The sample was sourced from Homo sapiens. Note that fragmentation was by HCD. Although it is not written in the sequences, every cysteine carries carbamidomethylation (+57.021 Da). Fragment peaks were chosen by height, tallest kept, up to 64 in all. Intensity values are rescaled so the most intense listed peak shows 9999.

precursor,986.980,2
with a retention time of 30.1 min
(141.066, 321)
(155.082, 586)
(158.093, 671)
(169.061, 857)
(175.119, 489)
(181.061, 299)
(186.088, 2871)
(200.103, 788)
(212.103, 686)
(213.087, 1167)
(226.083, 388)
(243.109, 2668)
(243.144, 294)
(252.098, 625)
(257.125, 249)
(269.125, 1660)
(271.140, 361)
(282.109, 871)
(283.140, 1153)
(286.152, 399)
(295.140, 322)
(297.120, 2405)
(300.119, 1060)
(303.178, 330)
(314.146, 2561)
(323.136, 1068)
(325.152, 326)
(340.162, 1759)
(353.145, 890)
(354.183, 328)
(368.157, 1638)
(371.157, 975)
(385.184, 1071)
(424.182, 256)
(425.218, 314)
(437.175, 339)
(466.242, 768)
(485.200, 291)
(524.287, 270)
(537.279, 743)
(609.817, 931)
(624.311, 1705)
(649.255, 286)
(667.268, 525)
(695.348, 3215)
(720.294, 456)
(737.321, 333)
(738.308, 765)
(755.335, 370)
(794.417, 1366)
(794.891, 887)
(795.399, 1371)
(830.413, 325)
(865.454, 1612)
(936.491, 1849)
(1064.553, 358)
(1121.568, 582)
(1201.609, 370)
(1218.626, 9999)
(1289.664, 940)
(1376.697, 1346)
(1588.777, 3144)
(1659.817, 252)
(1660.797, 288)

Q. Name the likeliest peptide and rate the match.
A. {"NAGAAPDSAPGQAAVASAYQR": "very high"}

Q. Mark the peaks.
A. internal PG at 155.082; a2 at 158.093; b2-NH3 at 169.061; y1 at 175.119; b2 at 186.088; internal QA at 200.103; internal PD at 213.087; b3-NH3 at 226.083; b3 at 243.109; internal GQA at 257.125; internal QAA at 271.140; internal PDS-H2O at 282.109; internal PGQ at 283.140; y2-NH3 at 286.152; b4-NH3 at 297.120; internal PDS at 300.119; y2 at 303.178; b4 at 314.146; b5-NH3 at 368.157; internal APDS at 371.157; b5 at 385.184; internal PGQAA at 425.218; y3 at 466.242; internal PGQAAV at 524.287; y4 at 537.279; y12^2+ at 609.817; y5 at 624.311; b8-NH3 at 667.268; y6 at 695.348; b9-H2O at 737.321; b9-NH3 at 738.308; b9 at 755.335; y7 at 794.417; y16^2+ at 794.891; y16^2+ 13C at 795.399; y17^2+ at 830.413; y8 at 865.454; y9 at 936.491; y10 at 1064.553; y11 at 1121.568; y12-NH3 at 1201.609; y12 at 1218.626; y13 at 1289.664; y14 at 1376.697; y16 at 1588.777; y17 at 1659.817

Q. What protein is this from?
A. Phenylethanolamine N-methyltransferase (PNMT, P11086), residues 9 to 29.

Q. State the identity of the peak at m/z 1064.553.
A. m/z 1064.553, ion y10, the last 10 residues (QAAVASAYQR), charge 1+.